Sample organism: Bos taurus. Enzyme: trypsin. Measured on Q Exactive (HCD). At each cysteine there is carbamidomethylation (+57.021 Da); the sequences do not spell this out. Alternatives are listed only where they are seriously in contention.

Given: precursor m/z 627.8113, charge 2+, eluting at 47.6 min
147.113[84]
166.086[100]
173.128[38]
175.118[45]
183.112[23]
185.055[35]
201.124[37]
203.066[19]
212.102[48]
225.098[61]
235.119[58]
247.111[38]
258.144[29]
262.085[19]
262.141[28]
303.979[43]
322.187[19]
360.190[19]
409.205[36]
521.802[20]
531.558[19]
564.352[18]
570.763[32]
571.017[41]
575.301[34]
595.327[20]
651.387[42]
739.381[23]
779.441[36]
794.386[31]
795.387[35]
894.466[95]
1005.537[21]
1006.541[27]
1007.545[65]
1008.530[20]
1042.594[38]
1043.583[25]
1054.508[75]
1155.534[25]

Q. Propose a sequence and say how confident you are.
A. VTCDQSYLLR [99%]

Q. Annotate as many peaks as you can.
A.
m/z 894.466: y7
m/z 1054.508: y8
m/z 175.118: y1
m/z 651.387: y5
m/z 173.128: a2
m/z 201.124: b2
m/z 779.441: y6
m/z 1155.534: y9
m/z 183.112: b2-H2O
m/z 564.352: y4

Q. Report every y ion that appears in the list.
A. y1, y4, y5, y6, y7, y8 and y9.

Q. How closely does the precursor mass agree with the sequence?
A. The m/z calculates to 627.8110, so the error is +0.5 ppm.

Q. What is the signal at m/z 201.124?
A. mz=201.124; ion=b2; description=the first 2 residues (VT), charge 1+

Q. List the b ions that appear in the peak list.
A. b2.